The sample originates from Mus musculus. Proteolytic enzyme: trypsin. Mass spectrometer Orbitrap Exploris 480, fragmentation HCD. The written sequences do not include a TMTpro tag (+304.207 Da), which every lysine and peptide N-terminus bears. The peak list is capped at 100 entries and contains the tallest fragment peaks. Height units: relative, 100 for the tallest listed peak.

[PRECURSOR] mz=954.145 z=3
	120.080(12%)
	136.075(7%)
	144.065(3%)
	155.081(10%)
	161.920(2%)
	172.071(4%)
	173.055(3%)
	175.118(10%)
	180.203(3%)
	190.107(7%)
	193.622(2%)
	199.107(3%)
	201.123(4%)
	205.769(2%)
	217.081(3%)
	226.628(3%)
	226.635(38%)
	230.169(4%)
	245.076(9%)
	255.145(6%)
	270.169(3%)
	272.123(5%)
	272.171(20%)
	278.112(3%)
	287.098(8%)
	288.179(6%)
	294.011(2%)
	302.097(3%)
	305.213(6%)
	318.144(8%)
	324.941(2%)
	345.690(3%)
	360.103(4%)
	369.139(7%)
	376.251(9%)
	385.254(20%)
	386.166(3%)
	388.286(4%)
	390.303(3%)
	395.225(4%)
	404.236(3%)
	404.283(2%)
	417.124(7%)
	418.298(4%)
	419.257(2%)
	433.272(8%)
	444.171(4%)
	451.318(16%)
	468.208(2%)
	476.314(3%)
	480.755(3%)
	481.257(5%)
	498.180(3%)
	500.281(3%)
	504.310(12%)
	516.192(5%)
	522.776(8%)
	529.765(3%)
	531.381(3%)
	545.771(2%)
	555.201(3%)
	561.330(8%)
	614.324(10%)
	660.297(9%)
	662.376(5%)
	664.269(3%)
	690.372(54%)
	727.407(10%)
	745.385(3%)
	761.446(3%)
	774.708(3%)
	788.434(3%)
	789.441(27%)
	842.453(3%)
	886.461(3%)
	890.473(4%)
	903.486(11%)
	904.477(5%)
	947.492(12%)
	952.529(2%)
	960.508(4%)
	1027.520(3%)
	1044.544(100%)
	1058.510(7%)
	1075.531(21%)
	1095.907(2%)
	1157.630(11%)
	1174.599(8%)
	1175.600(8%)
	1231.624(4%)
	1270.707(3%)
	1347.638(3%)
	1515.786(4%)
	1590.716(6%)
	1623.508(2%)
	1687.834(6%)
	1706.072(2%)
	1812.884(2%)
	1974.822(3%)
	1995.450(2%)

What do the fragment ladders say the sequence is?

Precursor at m/z 954.145 and 3+, hence neutral mass 2859.413 Da.

y ladder, starting at 19.018 for water plus a proton, read from the C-terminus:
y1 175.118: +156.100 = R
y2 272.171: +97.053 = P
y3 385.254: +113.083 = L/I
y4 500.281: +115.027 = D
y5 614.324: +114.043 = N
y6 727.407: +113.083 = L/I
y7 890.473: +163.066 = Y
y8 947.492: +57.019 = G
y9 1044.544: +97.052 = P
y10 1157.630: +113.086 = L/I
y11 1270.707: +113.077 = L/I
The last y ion falls 1589.71 short of MH+, which corresponds to an unread stretch

From a start of one proton (1.007), the b ions read from the N-terminal end:
b1 376.251: +375.244 = A with the terminal +304.21
b2 433.272: +57.021 = G
b3 504.310: +71.038 = A
b4 561.330: +57.020 = G
b5 690.372: +129.042 = E
b6 789.441: +99.069 = V
b7 903.486: +114.045 = N
b8 960.508: +57.022 = G
b9 1075.531: +115.023 = D
b10 1174.599: +99.068 = V
b11 1231.624: +57.025 = G
b ion 1590.716: +359.092 = an unread stretch

Result: AGAGEVNGDVG{359.092}LLPGYLNDLPR, incomplete where a mass is shown. L = Leu or Ile.

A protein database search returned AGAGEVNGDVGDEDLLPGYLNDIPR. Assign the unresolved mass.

359.092: DED, 359.096 by calculation
Peptide mass: 2859.421 Da (calculated).

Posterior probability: 0.99
Peak identities: 136.075: Y immonium; 155.081: int(PG); 172.071: int(NG); 173.055: int(GD); 175.118: y1; 217.081: int(DE-CO); 245.076: int(DE); 255.145: y2-NH3; 272.123: int(GDV); 272.171: y2; 287.098: int(NGD); 302.097: int(GDE); 305.213: cleaved tag; 318.144: int(PGY); 360.103: int(DED); 376.251: b1; 385.254: y3; 386.166: int(VNGD); 417.124: int(GDED); 433.272: b2; 476.314: a3; 500.281: y4; 504.310: b3; 522.776: y9++; 561.330: b4; 614.324: y5; 660.297: int(PGYLND); 662.376: a5; 690.372: b5; 727.407: y6; 761.446: a6; 789.441: b6; 886.461: b7-NH3; 890.473: y7; 903.486: b7; 904.477: b7 isotope; 947.492: y8; 960.508: b8; 1027.520: y9-NH3; 1044.544: y9; 1058.510: b9-NH3; 1075.531: b9; 1157.630: y10; 1174.599: b10; 1175.600: b10 isotope; 1231.624: b11; 1270.707: y11; 1590.716: b14